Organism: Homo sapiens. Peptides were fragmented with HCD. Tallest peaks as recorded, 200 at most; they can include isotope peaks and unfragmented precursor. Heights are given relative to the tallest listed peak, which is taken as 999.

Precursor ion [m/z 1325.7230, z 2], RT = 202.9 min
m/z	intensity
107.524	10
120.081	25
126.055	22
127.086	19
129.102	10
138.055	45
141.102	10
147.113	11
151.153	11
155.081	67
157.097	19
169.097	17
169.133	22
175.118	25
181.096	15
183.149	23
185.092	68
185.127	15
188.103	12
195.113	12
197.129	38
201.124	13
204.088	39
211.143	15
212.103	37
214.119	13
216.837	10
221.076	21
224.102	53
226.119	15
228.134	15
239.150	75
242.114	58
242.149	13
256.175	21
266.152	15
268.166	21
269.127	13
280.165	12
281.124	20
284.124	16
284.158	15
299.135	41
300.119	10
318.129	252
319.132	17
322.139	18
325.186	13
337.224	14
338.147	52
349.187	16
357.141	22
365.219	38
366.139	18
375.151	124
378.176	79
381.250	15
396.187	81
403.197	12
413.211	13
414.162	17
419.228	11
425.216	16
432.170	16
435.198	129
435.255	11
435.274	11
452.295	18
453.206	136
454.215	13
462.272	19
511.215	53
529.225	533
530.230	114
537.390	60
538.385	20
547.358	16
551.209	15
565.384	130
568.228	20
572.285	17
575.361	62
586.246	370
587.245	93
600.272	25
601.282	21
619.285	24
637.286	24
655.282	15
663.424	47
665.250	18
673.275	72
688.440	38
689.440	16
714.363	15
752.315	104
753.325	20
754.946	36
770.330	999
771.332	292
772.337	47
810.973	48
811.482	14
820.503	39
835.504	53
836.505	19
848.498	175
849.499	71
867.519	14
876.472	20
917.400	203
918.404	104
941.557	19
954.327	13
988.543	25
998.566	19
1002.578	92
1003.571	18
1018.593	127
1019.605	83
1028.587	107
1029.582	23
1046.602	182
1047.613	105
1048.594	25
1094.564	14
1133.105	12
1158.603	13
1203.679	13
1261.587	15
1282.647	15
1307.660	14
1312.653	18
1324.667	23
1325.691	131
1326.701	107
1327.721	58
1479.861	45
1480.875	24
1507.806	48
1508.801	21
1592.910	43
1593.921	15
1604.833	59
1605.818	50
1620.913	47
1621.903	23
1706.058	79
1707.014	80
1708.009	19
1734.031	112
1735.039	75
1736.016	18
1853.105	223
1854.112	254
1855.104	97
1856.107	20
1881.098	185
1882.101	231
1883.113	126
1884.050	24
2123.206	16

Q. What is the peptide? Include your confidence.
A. VRPVLPGEPTPPPGLLLFPSGPGGPSD
How sure: very strong, 99%

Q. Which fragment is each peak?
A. y(2)+ = 221.076, y(3)+ = 318.129, y(4)+ = 375.151, y(5)+ = 432.170, y(6)+ = 529.225, y(7)+ = 586.246, y(8)+ = 673.275, y(9)+ = 770.330, y(10)+ = 917.400, y(17)+ = 1604.833, b(2)+ = 256.175, b(4)+ = 452.295, b(5)+ = 565.384, b(8)+ = 848.498, b(10)+ = 1046.602, b(16)++ = 810.973, b(17)+ = 1734.031, b(17)++ = 867.519, b(18)+ = 1881.098, y(3)-H2O+ = 300.119, y(4)-H2O+ = 357.141, y(5)-H2O+ = 414.162, y(6)-H2O+ = 511.215, y(7)-H2O+ = 568.228, y(9)-H2O+ = 752.315, b(2)-NH3+ = 239.150, b(4)-NH3+ = 435.274, b(10)-H2O+ = 1028.587, a(5)+ = 537.390, a(8)+ = 820.503, a(18)+ = 1853.105, int. PG-CO = 127.086, int. PG = 155.081, int. PS-CO = 157.097, int. PV-CO = 169.133, int. LP-CO = 183.149, int. PS = 185.092, int. PP = 195.113, int. PV = 197.129, int. LP = 211.143, int. GPG = 212.103, int. PSG-H2O = 224.102, int. PSG = 242.114, int. LPG = 268.166, int. PGE = 284.124, int. SGPG = 299.135, int. PPPG = 349.187, int. PPGL = 365.219, int. PGLL = 381.250, int. PSGPG = 396.187, int. PSGPGG = 453.206, int. PPPGL = 462.272, immonium F = 120.081, y(3)+ 13C = 319.132, y(6)+ 13C = 530.230, y(7)+ 13C = 587.245, y(9)-H2O+ 13C = 753.325, y(9)+ 13C = 771.332, y(9)+ 13C2 = 772.337, b(16)++ 13C = 811.482, b(8)+ 13C = 849.499, y(10)+ 13C = 918.404, b(10)-H2O+ 13C = 1029.582, b(10)+ 13C = 1047.613, b(17)+ 13C = 1735.039, a(18)+ 13C = 1854.112, a(18)+ 13C2 = 1855.104, a(18)+ 13C3 = 1856.107, b(18)+ 13C = 1882.101, b(18)+ 13C2 = 1883.113

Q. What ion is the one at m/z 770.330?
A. Peak at m/z 770.330, assigned y(9)+: the last 9 residues (PSGPGGPSD), charge 1+.

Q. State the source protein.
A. Kinesin-like protein KIFC1 (KIFC1, Q9BW19), residues 317 to 343.

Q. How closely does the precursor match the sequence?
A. Calc. m/z 1325.7156, error +5.6 ppm.